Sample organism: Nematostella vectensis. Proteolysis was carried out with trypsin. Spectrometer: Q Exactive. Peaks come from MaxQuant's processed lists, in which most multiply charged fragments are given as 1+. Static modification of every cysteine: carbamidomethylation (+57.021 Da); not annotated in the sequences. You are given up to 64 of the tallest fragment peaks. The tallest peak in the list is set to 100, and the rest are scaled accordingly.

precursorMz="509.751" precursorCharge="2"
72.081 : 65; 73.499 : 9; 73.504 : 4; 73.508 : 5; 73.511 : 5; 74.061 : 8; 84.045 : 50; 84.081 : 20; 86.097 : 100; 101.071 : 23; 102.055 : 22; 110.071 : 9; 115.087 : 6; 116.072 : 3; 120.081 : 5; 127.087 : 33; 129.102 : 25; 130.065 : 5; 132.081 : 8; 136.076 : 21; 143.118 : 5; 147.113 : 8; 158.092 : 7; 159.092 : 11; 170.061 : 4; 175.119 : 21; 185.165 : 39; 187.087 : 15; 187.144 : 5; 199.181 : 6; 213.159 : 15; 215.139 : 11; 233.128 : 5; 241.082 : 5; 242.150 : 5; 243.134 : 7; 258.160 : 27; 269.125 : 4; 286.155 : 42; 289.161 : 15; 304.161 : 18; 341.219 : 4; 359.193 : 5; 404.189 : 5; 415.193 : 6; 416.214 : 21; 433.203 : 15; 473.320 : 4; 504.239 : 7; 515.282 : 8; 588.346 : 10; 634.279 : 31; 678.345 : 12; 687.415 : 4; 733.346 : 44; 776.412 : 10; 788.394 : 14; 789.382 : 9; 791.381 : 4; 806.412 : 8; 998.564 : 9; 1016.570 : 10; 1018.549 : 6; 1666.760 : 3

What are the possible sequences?
* VWVTEDGGR | high, 95%

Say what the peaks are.
72.081 V immonium; 74.061 T immonium; 84.045 E-H2O immonium; 102.055 E immonium; 158.092 y_1-NH3; 159.092 W immonium; 175.119 y_1; 258.160 a_2; 286.155 b_2; 289.161 y_3; 404.189 y_4; 634.279 y_6; 733.346 y_7

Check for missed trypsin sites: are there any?
None were missed.

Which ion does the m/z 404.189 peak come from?
m/z: 404.189 | Ion: y_4 | Description: the last 4 residues (DGGR), charge 1+

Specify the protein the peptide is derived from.
Phospholipase A-2-activating protein (NEMVEDRAFT_v1g170954, A7SIH5), residues 40 to 48.